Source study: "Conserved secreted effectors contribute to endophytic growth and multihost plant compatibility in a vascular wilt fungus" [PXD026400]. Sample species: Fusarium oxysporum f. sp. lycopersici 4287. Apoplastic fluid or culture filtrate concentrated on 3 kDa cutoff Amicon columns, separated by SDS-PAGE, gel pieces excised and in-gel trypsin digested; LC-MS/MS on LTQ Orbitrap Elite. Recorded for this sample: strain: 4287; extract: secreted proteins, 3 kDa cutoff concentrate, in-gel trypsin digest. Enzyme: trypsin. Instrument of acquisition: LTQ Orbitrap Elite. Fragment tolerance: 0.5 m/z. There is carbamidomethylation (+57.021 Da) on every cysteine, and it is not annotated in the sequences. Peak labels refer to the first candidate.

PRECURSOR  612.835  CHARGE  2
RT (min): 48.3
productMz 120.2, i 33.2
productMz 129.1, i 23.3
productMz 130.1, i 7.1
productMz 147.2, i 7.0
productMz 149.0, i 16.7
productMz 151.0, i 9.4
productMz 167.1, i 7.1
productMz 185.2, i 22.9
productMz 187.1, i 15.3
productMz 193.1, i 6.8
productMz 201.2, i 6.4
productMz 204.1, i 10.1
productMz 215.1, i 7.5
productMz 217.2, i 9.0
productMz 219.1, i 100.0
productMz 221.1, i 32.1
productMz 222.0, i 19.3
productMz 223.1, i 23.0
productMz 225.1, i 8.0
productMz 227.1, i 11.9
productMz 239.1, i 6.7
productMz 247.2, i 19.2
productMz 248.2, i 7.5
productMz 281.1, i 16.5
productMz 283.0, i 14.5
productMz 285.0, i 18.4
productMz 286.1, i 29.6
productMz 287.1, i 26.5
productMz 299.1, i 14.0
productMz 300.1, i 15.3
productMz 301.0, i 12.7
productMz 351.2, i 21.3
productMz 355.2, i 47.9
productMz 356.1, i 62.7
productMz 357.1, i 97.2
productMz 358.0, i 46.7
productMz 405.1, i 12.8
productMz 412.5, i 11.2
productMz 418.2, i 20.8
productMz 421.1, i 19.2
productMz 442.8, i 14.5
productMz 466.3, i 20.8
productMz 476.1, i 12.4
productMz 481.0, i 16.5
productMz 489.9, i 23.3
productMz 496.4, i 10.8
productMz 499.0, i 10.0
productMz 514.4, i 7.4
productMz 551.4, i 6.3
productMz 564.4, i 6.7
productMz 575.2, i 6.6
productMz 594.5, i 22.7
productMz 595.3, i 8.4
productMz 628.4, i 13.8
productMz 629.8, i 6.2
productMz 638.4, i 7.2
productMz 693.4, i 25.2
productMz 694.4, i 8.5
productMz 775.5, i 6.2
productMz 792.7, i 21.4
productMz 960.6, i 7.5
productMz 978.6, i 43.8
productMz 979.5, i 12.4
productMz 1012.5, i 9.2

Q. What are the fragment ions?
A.
y1-H2O: 129.1
y1: 147.2
y2: 204.1
a2: 219.1
b2: 247.2
y3: 351.2
y4: 466.3
y9^2: 489.9
b5-H2O: 514.4
y6: 693.4
y6 iso1: 694.4
y7-NH3: 775.5
y7: 792.7
y9-H2O: 960.6
y9: 978.6
y9 iso1: 979.5

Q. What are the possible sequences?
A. FVGEVVKDFGK, probability 0.99